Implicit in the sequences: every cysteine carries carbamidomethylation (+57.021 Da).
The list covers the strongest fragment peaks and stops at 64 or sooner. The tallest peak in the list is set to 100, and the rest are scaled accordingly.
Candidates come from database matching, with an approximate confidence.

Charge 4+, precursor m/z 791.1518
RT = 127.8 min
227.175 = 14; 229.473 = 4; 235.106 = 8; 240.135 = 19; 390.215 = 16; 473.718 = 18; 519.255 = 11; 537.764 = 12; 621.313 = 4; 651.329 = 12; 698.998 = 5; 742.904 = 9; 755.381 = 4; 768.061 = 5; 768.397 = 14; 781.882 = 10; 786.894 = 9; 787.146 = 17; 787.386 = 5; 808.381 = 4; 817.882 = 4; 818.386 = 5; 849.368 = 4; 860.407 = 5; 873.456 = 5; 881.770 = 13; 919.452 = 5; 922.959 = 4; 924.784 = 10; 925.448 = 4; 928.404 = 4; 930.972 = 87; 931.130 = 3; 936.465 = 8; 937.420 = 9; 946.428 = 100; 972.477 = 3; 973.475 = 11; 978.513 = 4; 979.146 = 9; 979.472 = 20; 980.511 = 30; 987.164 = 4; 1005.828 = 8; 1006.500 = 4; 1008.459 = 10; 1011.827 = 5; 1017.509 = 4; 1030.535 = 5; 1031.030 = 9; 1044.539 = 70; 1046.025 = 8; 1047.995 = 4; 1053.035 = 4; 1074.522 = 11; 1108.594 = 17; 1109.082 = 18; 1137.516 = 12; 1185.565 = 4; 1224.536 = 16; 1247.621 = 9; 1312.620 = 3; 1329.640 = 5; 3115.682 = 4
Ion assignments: 390.215: y3 +WGK, 519.255: y4 +E, 849.368: y7 +SQD, 946.428: y8 +P, 473.718: y8^2, 1074.522: y9 +K, 537.764: y9^2, 651.329: y11^2 +VQ, 768.061: y20^3, 979.146: y25^3, 227.175: b2 +LL, 860.407: b7, 873.456: b15^2, 930.972: b16^2 +D, 980.511: b17^2 +V, 1044.539: b18^2 +Q, 1108.594: b19^2 +K, 881.770: b23^3, 924.784: b24^3 +E, 1005.828: b26^3 +WG, 928.404: y8-H2O, 1185.565: y10-NH3, 786.894: p-NH3^4, 787.146: p-NH3^4 iso1
Candidate peptides:
- LLEFQNDRGGRALFQDVQKPSQDEWGK [0.90]
Modified residues: none
Error: +2.9 ppm
Matched intensity: 63%
Precursor neutral mass: 3160.578 Da
Order not fixed by the main ion series: E3-D7, R8-Q15, S21-D23, W25-G26

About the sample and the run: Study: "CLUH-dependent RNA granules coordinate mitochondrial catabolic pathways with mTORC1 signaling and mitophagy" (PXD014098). The sample was taken from Mus musculus. Proteins were subjected to digestion with trypsin. Which instrument and fragmentation? Q Exactive and HCD.